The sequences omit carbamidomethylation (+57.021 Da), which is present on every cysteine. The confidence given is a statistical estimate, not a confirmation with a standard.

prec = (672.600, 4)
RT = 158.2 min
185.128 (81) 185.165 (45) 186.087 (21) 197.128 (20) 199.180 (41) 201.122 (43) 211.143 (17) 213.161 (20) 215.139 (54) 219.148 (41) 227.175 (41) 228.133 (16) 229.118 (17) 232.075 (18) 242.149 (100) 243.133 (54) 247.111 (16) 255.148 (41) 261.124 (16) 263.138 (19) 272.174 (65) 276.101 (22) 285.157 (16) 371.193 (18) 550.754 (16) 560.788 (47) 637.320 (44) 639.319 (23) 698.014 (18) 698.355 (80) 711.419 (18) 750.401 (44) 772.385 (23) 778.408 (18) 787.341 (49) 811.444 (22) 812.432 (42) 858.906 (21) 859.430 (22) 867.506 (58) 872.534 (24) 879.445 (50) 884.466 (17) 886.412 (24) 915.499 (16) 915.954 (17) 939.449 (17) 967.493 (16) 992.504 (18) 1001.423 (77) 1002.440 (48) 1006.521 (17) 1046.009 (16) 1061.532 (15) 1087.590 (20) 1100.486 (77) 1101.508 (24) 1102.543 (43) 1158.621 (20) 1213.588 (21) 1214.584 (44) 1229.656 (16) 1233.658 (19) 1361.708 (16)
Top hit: IGALELSANHNILQIVDVCHDVEK
Confidence in the match: very likely
Modifications: only the fixed ones; Elemental formula: C116H191N33O38S; Calculated mass: 2686.3749 Da; Share of listed intensity explained: 26%; Source protein: Probable ATP-dependent RNA helicase DDX5 (DDX5, P17844); Position in protein: 302-325; Measured neutral mass: 2686.371 Da; Order not fixed by the main ion series: I1-A3, L4-E5, S7-H10, L13-Q14, C19-K24
Explained peaks: 787.341 y6; 886.412 y7 +V; 1001.423 y8 +D; 1100.486 y9 +V; 550.754 y9²⁺; 1213.588 y10 +I; 1046.009 y18²⁺; 1102.543 y19²⁺ +L; 242.149 b3 +IGA; 1006.521 b10; 560.788 b11²⁺ +N; 1233.658 b12 +I; 371.193 internal-GALE

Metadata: Source organism: Homo sapiens. Sample conditions: material: cultured cells; medium: RPMI 1640 with 10% fetal calf serum. Tandem mass spectra were obtained by HCD.